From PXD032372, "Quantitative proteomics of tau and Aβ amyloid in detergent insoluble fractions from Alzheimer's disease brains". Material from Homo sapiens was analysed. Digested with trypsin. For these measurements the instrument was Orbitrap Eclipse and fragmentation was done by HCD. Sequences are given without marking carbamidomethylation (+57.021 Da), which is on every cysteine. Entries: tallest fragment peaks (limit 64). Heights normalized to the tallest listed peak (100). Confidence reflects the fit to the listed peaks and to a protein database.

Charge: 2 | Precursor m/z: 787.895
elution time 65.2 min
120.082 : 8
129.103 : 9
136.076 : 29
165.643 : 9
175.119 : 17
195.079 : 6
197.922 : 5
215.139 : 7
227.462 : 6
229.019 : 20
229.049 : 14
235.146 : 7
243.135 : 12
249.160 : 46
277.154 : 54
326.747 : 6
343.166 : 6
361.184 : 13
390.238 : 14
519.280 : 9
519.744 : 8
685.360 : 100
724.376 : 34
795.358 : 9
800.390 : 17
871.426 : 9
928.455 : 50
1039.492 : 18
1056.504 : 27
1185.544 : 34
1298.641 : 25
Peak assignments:
* 175.119 = y1
* 361.184 = y3
* 685.360 = y6
* 800.390 = y7
* 871.426 = y8
* 928.455 = y9
* 1056.504 = y10
* 1185.544 = y11
* 1298.641 = y12
* 277.154 = b2
* 390.238 = b3
* 519.280 = b4
* 249.160 = a2
* 215.139 = internal LE-CO
* 243.135 = internal LE
* 136.076 = Y immonium
Possible identities:
1) YLLEQGADPNIADR (0.99)
Modifications: none; Calculated mass: 1573.7736 Da; Bond coverage: 9 of 13; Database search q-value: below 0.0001; Taxon: Homo sapiens; Neutral mass: 1573.775 Da